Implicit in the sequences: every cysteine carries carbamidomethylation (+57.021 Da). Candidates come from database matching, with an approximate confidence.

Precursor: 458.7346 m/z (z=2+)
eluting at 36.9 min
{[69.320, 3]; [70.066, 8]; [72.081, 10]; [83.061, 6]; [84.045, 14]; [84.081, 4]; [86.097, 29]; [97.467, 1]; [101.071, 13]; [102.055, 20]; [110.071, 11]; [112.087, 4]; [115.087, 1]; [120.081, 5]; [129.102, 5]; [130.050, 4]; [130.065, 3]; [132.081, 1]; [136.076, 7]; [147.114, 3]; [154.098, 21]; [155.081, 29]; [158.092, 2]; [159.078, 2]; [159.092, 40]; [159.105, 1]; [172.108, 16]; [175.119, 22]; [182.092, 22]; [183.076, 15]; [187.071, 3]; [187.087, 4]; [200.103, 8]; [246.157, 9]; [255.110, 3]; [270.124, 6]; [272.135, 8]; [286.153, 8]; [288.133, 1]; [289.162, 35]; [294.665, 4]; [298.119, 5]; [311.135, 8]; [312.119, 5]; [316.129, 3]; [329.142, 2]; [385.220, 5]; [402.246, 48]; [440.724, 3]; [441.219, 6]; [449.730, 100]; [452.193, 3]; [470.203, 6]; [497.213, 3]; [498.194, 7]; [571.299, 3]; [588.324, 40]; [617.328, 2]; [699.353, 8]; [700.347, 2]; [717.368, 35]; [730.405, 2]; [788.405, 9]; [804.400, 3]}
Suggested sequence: QAEWLNR
Estimated confidence: 99%
PTMs: none
Chemical formula: C40H61N13O12
Calculated monoisotopic mass: 915.4563 Da
Error: -1.8 ppm
Backbone bonds with an ion: 6 of 6
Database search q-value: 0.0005
Measured neutral mass: 915.455 Da
Marked peaks:
mz,ion
84.05,E-H2O immonium
86.10,L/I immonium
101.07,a1
102.06,E immonium
112.09,R-NH3 immonium
158.09,y1-NH3
159.09,W immonium
172.11,a2
175.12,y1
182.09,b2-H2O
183.08,b2-NH3
200.10,b2
272.14,y2-NH3
286.15,y4-NH3^2
288.13,int EW-CO
289.16,y2
294.67,y4^2
298.12,int EW-H2O
311.14,b3-H2O
312.12,b3-NH3
316.13,int EW
329.14,b3
385.22,y3-NH3
402.25,y3
449.73,precursor-H2O^2
497.21,b4-H2O
498.19,b4-NH3
571.30,y4-NH3
588.32,y4
699.35,y5-H2O
700.35,y5-NH3
717.37,y5
788.41,y6

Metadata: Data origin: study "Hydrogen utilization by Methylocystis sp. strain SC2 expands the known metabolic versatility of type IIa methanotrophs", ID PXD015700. Sample organism: Methylocystis hydrogenophila. Sample conditions: strain: SC2; material: cells. Proteolytic enzyme: trypsin. Instrument = Q Exactive.